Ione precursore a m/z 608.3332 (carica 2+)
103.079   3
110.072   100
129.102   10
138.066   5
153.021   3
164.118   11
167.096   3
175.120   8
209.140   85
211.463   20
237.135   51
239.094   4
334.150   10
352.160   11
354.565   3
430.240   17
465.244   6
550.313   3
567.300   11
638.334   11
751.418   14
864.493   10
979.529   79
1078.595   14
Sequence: HVDIIAHPTGR
Estimated confidence: very strong, 99%
Chemical formula: C53H86N18O15
Theoretical neutral mass: 1214.6520 Da
Mass error: -0.1 ppm
Share of listed intensity explained: 87%
Backbone bonds with an ion: 8 of 10
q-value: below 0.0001
Taxon: Bacillus subtilis
Precursor neutral mass: 1214.652 Da
Annotated peaks:
| m/z | ion |
|---|---|
| 110.072 | immonium H |
| 175.120 | y1+ |
| 209.140 | a2+ |
| 237.135 | b2+ |
| 334.150 | b3-H2O+ |
| 352.160 | b3+ |
| 430.240 | y4+ |
| 465.244 | b4+ |
| 567.300 | y5+ |
| 638.334 | y6+ |
| 751.418 | y7+ |
| 864.493 | y8+ |
| 979.529 | y9+ |
| 1078.595 | y10+ |

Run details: The sample analysed here came from Bacillus subtilis subsp. subtilis str. 168. Sample details: strain: 168. The enzyme used for digestion was trypsin. Instrument = Q Exactive.